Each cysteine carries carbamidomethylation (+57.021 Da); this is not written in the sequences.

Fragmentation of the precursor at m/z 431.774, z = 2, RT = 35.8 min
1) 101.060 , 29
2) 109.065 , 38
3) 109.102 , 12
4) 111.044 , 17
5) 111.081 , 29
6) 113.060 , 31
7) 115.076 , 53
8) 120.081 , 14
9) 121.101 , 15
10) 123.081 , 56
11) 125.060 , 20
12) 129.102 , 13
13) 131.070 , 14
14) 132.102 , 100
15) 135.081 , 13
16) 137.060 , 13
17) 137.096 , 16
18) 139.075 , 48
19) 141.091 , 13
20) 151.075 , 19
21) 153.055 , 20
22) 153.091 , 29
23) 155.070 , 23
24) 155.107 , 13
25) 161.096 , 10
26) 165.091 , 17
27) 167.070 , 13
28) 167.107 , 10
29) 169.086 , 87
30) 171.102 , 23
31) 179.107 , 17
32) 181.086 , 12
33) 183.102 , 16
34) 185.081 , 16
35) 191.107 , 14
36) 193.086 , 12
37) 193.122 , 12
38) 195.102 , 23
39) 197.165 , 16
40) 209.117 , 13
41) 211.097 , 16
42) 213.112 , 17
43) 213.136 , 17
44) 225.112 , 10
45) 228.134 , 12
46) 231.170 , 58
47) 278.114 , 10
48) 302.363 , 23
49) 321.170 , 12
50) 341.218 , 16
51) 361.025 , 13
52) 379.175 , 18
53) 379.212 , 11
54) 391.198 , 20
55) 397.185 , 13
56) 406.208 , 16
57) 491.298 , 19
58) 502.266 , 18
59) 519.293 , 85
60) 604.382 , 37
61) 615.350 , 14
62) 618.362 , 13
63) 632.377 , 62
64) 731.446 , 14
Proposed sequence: KYNIIVL
Confidence in the match: 90%
Mods: none | Formula: C42H71N9O10 | Theoretical neutral mass: 861.5324 Da | Matched intensity: 31% | Cleavage: one end was not made by the enzyme
Fragment assignments: {"132.102": "y1", "231.170": "y2", "341.218": "internal NII", "391.198": "internal YNI", "406.208": "b3", "491.298": "a4", "502.266": "b4-NH3", "519.293": "b4", "604.382": "a5", "615.350": "b5-NH3", "632.377": "b5", "731.446": "b6"}

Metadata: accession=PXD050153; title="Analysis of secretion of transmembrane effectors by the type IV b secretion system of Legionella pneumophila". Biological source: Legionella pneumophila. The protein sample was treated with trypsin for digestion. Instrument and fragmentation method: Q Exactive, HCD.